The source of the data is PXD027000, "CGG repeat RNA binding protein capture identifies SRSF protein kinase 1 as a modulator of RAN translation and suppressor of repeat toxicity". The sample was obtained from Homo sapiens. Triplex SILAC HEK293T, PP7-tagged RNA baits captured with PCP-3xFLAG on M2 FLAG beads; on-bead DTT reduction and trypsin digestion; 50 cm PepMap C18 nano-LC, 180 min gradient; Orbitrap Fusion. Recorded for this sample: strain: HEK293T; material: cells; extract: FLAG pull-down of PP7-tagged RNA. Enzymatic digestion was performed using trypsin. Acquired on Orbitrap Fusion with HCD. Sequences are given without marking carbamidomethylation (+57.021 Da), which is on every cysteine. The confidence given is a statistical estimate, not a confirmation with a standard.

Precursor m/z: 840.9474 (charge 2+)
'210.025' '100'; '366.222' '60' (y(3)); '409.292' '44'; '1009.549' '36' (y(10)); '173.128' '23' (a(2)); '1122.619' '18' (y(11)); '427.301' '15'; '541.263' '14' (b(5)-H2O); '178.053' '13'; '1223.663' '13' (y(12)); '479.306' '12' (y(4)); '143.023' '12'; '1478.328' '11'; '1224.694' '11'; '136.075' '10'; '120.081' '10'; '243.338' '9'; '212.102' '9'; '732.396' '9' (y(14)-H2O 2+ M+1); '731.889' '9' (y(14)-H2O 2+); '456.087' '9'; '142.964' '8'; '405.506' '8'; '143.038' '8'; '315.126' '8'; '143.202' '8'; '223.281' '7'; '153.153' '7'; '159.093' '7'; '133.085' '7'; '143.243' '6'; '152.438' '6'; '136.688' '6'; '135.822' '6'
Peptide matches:
* SIQETLGESGSLLPNK(+8) (prob. 0.90)
Error: -1.1 ppm | Matched intensity: 36% | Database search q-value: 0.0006 | Source protein: Small ribosomal subunit protein mS37 (CHCHD1, Q96BP2) | Location: 88-103